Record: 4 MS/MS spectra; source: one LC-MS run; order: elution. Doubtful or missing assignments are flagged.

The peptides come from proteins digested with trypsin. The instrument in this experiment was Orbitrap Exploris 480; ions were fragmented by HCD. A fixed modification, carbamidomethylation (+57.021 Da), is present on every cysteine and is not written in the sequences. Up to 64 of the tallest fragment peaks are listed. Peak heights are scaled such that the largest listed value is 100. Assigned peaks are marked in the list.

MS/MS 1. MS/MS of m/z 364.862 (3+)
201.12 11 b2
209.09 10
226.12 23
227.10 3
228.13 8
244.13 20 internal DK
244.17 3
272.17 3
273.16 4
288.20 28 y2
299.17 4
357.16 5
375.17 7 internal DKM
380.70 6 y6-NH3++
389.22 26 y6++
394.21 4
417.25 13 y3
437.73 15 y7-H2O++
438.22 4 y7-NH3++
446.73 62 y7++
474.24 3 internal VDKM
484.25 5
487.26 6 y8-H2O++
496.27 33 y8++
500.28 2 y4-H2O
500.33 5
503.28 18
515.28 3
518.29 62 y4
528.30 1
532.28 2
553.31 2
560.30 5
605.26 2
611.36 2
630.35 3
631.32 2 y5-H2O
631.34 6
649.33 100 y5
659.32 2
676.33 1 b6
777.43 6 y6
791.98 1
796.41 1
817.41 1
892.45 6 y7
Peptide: TVDKMTELR
Estimated confidence: secure

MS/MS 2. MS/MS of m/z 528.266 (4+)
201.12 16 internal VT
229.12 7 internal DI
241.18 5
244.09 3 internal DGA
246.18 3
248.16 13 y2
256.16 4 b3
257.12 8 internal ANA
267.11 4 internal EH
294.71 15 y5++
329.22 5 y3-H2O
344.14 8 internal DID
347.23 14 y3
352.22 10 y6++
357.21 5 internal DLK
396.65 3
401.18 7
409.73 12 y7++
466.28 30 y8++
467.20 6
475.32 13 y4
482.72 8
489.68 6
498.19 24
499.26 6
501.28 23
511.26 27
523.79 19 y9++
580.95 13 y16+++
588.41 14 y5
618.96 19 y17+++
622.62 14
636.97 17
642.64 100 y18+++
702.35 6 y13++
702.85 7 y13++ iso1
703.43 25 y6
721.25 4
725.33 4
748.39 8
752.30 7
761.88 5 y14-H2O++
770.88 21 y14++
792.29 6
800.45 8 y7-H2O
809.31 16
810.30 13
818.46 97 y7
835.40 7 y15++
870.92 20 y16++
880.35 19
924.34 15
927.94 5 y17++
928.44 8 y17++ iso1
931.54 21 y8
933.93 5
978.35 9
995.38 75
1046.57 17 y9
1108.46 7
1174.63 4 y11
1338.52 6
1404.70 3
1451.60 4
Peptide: AIANAEHNDGADIDDLKVTK
Estimated confidence: secure

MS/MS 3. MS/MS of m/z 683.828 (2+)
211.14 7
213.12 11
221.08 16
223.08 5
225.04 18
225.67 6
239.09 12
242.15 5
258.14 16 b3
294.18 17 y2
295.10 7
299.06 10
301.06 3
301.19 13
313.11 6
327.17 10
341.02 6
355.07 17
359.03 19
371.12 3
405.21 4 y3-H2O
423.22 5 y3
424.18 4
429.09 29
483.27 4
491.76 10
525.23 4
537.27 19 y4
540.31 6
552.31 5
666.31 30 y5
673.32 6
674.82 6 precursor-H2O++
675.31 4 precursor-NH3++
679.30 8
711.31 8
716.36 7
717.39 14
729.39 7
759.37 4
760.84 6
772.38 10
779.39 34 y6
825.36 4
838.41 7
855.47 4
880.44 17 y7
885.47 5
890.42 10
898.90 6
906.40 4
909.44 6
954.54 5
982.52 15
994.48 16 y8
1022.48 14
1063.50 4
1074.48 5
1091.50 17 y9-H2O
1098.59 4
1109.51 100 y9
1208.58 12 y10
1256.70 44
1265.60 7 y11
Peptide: TGVS[+27.9949]NTLENEFK
Estimated confidence: uncertain
Alternatives: TGVSNT[+27.9949]LENEFK [outside chance]
These differ only in where the modification sits.

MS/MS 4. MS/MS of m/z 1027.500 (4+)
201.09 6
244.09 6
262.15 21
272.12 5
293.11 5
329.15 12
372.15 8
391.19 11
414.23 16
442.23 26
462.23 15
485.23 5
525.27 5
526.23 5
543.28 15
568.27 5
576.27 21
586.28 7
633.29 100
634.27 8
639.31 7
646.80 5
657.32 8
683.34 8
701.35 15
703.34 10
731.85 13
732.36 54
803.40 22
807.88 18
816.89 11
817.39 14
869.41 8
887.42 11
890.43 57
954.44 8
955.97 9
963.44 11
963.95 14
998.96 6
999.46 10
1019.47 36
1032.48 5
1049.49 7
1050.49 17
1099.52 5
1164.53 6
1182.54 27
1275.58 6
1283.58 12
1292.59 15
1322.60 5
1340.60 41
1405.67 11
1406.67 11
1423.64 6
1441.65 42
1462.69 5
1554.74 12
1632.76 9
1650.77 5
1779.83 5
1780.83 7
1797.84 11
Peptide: no peptide assigned